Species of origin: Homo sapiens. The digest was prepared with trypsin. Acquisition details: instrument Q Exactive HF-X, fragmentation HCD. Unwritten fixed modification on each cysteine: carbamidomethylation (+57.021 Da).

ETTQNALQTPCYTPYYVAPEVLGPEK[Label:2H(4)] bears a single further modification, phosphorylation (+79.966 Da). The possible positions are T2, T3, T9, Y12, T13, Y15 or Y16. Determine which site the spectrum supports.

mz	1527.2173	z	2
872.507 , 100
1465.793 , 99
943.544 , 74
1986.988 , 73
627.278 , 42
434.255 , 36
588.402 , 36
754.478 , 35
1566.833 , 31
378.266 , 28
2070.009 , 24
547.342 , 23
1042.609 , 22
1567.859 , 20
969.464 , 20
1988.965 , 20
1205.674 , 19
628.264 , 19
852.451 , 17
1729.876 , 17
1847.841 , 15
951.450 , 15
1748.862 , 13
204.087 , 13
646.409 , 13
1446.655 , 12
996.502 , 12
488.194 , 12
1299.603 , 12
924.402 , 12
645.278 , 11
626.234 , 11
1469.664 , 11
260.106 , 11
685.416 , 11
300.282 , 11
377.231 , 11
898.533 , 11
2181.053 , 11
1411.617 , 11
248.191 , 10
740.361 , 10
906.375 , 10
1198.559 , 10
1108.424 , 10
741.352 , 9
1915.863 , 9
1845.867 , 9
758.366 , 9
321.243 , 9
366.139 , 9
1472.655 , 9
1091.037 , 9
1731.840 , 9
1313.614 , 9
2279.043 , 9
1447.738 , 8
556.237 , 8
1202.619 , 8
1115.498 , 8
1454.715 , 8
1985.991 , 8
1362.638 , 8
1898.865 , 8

Ion evidence (y15+ at 1729.876 and y17+ at 1986.988) fits T9, not Y12. Looking at y14+ at 1566.833, y15+ at 1729.876 and y17+ at 1986.988, the match is with T9, not with T13. The fragment evidence, b6+ at 645.278 and b7+ at 758.366, agrees with T9 but not with T3. The peptide is ETTQNALQT[Phospho]PCYTPYYVAPEVLGPEK[Label:2H(4)], with the modification on T9.

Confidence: 99%
Assigned peaks:
| m/z | ion |
|---|---|
| 377.231 | y3+ |
| 434.255 | y4+ |
| 547.342 | y5+ |
| 556.237 | b5-H2O+ |
| 627.278 | b6-H2O+ |
| 628.264 | b6-NH3+ |
| 645.278 | b6+ |
| 646.409 | y6+ |
| 740.361 | b7-H2O+ |
| 741.352 | b7-NH3+ |
| 758.366 | b7+ |
| 872.507 | y8+ |
| 943.544 | y9+ |
| 969.464 | b9-H3PO4+ |
| 1042.609 | y10+ |
| 1205.674 | y11+ |
| 1465.793 | y13+ |
| 1566.833 | y14+ |
| 1729.876 | y15+ |
| 1986.988 | y17+ |
| 2070.009 | y18-H3PO4+ |
| 2279.043 | y19-NH3+ |